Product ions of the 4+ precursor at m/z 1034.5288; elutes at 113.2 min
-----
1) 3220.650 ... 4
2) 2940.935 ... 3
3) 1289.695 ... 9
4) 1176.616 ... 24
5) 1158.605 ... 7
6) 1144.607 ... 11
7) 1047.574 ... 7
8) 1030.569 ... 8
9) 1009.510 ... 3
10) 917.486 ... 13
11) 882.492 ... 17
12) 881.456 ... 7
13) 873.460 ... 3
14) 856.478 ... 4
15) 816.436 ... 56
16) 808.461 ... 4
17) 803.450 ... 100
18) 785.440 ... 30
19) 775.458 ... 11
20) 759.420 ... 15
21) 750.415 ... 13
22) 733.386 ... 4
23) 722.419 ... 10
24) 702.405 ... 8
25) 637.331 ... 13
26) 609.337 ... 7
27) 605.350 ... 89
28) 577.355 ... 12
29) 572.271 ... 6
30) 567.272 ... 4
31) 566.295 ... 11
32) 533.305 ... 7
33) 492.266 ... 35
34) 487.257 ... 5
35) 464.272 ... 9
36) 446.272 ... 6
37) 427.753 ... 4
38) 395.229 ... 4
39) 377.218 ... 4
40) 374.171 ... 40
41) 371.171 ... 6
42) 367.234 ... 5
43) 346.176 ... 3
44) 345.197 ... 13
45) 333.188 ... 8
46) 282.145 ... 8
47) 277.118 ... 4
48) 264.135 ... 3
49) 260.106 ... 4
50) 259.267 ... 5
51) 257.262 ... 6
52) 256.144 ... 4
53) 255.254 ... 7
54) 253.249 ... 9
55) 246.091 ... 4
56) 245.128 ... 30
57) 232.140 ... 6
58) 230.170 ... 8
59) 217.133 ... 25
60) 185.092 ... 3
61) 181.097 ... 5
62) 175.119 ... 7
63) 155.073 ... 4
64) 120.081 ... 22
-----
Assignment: [+229.1629]-DFLPTPFELFPPSLGNALMQATENMNLTPWSLTGR [high, 99%]
Chemical formula: C186[13C]4H289N44[15N]O54S2 | Backbone bonds with an ion: 17 of 34 | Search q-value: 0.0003 | From protein: SHSP domain-containing protein (KIW84_077034, A0A9D4VZS2) | Species: Pisum sativum | Neutral mass: 4134.086 Da
Annotation:
-----
1) 3220.650 ... 4 = unassigned
2) 2940.935 ... 3 = unassigned
3) 1289.695 ... 9 = b9
4) 1176.616 ... 24 = b8
5) 1158.605 ... 7 = b8-H2O
6) 1144.607 ... 11 = y10
7) 1047.574 ... 7 = b7
8) 1030.569 ... 8 = y9
9) 1009.510 ... 3 = unassigned
10) 917.486 ... 13 = y8
11) 882.492 ... 17 = b6-H2O
12) 881.456 ... 7 = unassigned
13) 873.460 ... 3 = unassigned
14) 856.478 ... 4 = unassigned
15) 816.436 ... 56 = y7
16) 808.461 ... 4 = unassigned
17) 803.450 ... 100 = b5
18) 785.440 ... 30 = b5-H2O
19) 775.458 ... 11 = a5
20) 759.420 ... 15 = unassigned
21) 750.415 ... 13 = unassigned
22) 733.386 ... 4 = unassigned
23) 722.419 ... 10 = unassigned
24) 702.405 ... 8 = b4
25) 637.331 ... 13 = unassigned
26) 609.337 ... 7 = unassigned
27) 605.350 ... 89 = b3
28) 577.355 ... 12 = a3
29) 572.271 ... 6 = PTPFE internal
30) 567.272 ... 4 = unassigned
31) 566.295 ... 11 = PPSLGN internal
32) 533.305 ... 7 = y5
33) 492.266 ... 35 = b2
34) 487.257 ... 5 = PFEL internal
35) 464.272 ... 9 = a2
36) 446.272 ... 6 = y4
37) 427.753 ... 4 = unassigned
38) 395.229 ... 4 = PPSL internal
39) 377.218 ... 4 = unassigned
40) 374.171 ... 40 = PFE internal
41) 371.171 ... 6 = PWS internal
42) 367.234 ... 5 = unassigned
43) 346.176 ... 3 = TPF internal
44) 345.197 ... 13 = b1
45) 333.188 ... 8 = y3
46) 282.145 ... 8 = PPS internal
47) 277.118 ... 4 = FE internal
48) 264.135 ... 3 = PPS-H2O internal
49) 260.106 ... 4 = MQ internal
50) 259.267 ... 5 = unassigned
51) 257.262 ... 6 = unassigned
52) 256.144 ... 4 = unassigned
53) 255.254 ... 7 = unassigned
54) 253.249 ... 9 = unassigned
55) 246.091 ... 4 = NM internal
56) 245.128 ... 30 = PF internal
57) 232.140 ... 6 = y2
58) 230.170 ... 8 = intact tag
59) 217.133 ... 25 = PF-CO internal
60) 185.092 ... 3 = PS internal
61) 181.097 ... 5 = unassigned
62) 175.119 ... 7 = y1
63) 155.073 ... 4 = unassigned
64) 120.081 ... 22 = immonium F
-----

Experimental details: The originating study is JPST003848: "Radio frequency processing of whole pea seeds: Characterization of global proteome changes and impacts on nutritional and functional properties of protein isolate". In terms of species, the sample is from Lathyrus oleraceus subsp. oleraceus. Sample conditions: material: seed protein isolate. Protease used: trypsin. The instrument in this experiment was Q Exactive.